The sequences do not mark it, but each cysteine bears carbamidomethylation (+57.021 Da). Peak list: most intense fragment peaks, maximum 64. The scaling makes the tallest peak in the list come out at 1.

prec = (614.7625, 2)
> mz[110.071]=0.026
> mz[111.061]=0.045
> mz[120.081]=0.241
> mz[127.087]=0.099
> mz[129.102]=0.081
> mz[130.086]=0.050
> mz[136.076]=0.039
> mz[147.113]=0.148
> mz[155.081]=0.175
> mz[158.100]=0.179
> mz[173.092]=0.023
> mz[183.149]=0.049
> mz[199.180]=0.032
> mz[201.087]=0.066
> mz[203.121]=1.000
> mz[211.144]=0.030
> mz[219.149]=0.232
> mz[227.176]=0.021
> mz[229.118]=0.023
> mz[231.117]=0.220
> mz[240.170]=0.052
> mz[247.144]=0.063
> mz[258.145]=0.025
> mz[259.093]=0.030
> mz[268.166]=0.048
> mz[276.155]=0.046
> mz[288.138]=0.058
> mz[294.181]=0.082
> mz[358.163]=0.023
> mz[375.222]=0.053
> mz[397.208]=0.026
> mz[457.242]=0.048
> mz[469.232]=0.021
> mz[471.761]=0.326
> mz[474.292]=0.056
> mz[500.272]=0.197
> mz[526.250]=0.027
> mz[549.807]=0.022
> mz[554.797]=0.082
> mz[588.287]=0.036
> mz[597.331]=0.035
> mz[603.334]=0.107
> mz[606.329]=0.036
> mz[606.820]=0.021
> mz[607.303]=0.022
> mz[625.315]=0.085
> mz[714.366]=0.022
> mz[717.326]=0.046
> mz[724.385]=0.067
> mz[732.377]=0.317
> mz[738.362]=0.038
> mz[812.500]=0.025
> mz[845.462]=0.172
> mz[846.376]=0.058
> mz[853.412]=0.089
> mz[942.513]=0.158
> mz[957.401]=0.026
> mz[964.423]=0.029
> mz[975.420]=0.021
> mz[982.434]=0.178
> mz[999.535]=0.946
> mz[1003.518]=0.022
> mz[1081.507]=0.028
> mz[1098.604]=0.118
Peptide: (pyro)-QAAEEEMYFK
ID confidence: 0.90
PTMs: cyclisation to pyroglutamate on the N-terminus | Elemental formula: C55H77N11O19S | Theoretical neutral mass: 1227.5118 Da | Precursor error: -1.1 ppm | Intensity explained: 16% | Backbone bonds with an ion: 7 of 9 | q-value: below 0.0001 | Species: Scophthalmus maximus | Order not fixed by the main ion series: Q1-A3
Labelled peaks:
  120.081 Imm-F
  129.102 y(1)-H2O
  130.086 y(1)-NH3
  136.076 Imm-Y
  147.113 y(1)
  155.081 a(2)
  294.181 y(2)
  457.242 y(3)
  588.287 y(4)
  717.326 y(5)
  846.376 y(6)
  957.401 y(7)-H2O
  975.420 y(7)

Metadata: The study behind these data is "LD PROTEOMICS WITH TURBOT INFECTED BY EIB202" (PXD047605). The sample is from Scophthalmus maximus. The sample: material: liver lipid droplets; time: 48 hours post-injection; treatment: PBS injection (control). The protein sample was treated with trypsin for digestion. MS2 spectra: HCD, acquired on Q Exactive HF.